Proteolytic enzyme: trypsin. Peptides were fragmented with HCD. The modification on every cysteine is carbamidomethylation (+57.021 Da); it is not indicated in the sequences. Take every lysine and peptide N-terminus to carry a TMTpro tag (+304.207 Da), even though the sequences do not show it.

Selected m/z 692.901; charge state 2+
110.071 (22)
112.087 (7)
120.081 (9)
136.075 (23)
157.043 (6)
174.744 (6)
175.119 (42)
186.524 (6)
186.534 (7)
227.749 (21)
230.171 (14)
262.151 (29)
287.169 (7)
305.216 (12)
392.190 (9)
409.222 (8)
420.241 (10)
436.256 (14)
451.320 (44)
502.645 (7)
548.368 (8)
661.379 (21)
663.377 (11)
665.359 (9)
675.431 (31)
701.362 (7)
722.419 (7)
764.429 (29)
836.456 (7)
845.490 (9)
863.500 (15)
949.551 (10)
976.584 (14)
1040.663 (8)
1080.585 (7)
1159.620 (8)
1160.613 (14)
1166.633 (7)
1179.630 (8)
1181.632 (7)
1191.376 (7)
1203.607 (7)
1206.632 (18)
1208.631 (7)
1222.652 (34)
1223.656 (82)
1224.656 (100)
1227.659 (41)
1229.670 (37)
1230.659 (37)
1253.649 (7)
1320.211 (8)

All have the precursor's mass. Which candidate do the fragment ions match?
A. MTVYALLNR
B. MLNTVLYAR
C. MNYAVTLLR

Answer: B (MLNTVLYAR). For the b and y ions, the match counts are 3 for A, 10 for B and 3 for C.

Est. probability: 0.99
Fragment annotation:
- 112.09: imm. R-17
- 136.08: imm. Y
- 175.12: y1
- 305.22: tag ion
- 392.19: y3-17
- 409.22: y3
- 436.26: b1
- 663.38: b3
- 722.42: y6
- 764.43: b4
- 836.46: y7
- 845.49: b5-18
- 863.50: b5
- 949.55: y8
- 976.58: b6